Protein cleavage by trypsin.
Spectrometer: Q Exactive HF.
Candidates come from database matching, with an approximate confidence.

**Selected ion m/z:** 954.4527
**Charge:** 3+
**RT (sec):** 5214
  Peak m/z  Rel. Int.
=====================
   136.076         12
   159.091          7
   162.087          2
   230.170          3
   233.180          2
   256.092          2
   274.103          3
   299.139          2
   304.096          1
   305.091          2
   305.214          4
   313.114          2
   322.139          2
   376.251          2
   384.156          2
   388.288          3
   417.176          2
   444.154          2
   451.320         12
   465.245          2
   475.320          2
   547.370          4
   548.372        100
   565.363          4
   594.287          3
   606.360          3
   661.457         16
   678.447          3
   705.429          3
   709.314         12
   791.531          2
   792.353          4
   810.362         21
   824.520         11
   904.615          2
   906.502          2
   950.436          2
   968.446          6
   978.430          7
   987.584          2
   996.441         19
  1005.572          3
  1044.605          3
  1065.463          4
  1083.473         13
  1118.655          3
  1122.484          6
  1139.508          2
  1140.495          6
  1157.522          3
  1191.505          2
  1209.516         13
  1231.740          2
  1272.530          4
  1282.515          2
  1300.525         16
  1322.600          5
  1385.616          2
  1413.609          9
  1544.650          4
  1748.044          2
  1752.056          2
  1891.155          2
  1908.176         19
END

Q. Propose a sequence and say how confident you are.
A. (tmtpro)-C(cam)EDTWSGC(cam)IMGDTGYYLPK(tmtpro)
Confidence: 99%

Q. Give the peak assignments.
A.
ion	m/z
imm Y	136.08
imm W	159.09
GDT-H2O internal	256.09
GDT internal	274.10
MGD internal	304.10
SGC(cam) internal	305.09
intact tag	305.21
TGY internal	322.14
GYY internal	384.16
y1	451.32
b1	465.25
y2	548.37
b2	594.29
y3	661.46
b3	709.31
b4-H2O	792.35
b4	810.36
y4	824.52
a5	968.45
b5-H2O	978.43
y5	987.58
b5	996.44
y6	1044.61
b6-H2O	1065.46
b6	1083.47
b7-H2O	1122.48
b7	1140.50
a8	1272.53
b8-H2O	1282.52
b8	1300.53
a9	1385.62
b9	1413.61
b10	1544.65